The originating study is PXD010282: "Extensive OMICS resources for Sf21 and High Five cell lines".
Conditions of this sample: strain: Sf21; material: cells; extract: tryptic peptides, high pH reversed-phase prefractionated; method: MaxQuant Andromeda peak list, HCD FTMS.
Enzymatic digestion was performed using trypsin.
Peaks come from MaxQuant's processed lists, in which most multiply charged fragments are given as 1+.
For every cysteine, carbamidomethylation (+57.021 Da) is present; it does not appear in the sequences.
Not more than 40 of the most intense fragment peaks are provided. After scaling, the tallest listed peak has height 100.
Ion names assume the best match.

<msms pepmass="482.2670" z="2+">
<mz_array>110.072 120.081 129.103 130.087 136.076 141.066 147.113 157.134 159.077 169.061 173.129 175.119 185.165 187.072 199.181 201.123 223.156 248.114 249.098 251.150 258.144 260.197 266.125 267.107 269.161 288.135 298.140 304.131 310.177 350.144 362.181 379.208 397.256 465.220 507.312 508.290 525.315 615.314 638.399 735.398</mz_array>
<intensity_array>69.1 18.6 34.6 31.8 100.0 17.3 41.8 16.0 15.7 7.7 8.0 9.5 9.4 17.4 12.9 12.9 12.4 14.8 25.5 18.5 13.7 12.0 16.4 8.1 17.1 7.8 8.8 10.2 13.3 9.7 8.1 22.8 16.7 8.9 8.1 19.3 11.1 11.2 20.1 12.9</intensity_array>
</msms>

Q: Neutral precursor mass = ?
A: 962.519 Da, i.e. (m/z − 1.00728) × 2.

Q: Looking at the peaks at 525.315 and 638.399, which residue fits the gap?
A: Spacing 113.084 -> leucine or isoleucine (L/I), residue mass 113.084.

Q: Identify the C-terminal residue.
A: It is lysine (K).

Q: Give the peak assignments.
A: y1 +K at 147.11, y2 +I at 260.20, y3 +H at 397.26, y4 +Q at 525.32, y5 +I at 638.40, y1-H2O at 129.10, y1-NH3 at 130.09, y4-NH3 at 508.29, a3 at 298.14, int. IQH at 379.21, imm(H) at 110.07

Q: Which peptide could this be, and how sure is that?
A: (pyro)-QDVIQHIK, 99%

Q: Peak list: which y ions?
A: y1, y2, y3, y4 and y5.